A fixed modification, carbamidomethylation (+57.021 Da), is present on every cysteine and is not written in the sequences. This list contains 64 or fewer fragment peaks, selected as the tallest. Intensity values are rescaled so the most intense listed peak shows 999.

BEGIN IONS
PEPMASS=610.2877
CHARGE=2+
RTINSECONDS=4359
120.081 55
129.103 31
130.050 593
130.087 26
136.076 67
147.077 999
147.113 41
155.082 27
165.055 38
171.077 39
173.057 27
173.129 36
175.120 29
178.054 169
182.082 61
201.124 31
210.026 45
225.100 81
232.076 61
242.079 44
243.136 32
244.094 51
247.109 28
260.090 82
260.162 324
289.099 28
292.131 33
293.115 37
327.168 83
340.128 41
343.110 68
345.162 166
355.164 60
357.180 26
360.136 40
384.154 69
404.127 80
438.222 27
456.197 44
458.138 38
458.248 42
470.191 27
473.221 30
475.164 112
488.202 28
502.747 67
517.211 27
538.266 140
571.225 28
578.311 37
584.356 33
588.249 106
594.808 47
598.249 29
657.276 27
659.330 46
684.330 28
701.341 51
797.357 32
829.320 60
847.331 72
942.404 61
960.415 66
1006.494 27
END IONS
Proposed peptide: GDSIDQCALIQ (almost certain, 99%)
Modifications: only the fixed ones
Elemental formula: C49H82N14O20S
Mass error: +4.7 ppm
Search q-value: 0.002
Peptide ends: one end was not made by the enzyme
Residues whose order the peaks leave open: G1-D2, I4-D5, Q6-A8
Matched peaks: y1 (147.077), y1-NH3 (130.050), y2 (260.162), int. CAL (345.162), int. DQCA (475.164), b3 (260.090), int. DQC (404.127), b8 (847.331), b9 (960.415), int. CA (232.076), b9-H2O (942.404), b8-H2O (829.320), b4-H2O (355.164), int. DQ (244.094), b3-H2O (242.079), int. CALI (458.248), int. QCA (360.136), int. SI-CO (173.129), y2-NH3 (243.136), int. SI (201.124), int. QCAL (473.221), b6-H2O (598.249), b5 (488.202), int. QC (289.099), b2 (173.057), b5-H2O (470.191), int. IDQC (517.211), int. IDQ (357.180)

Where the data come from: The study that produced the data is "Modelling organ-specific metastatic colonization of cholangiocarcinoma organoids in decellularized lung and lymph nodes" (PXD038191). Taxonomy: Homo sapiens. The peptides come from proteins digested with trypsin. Which instrument and fragmentation? Orbitrap Fusion Lumos and HCD.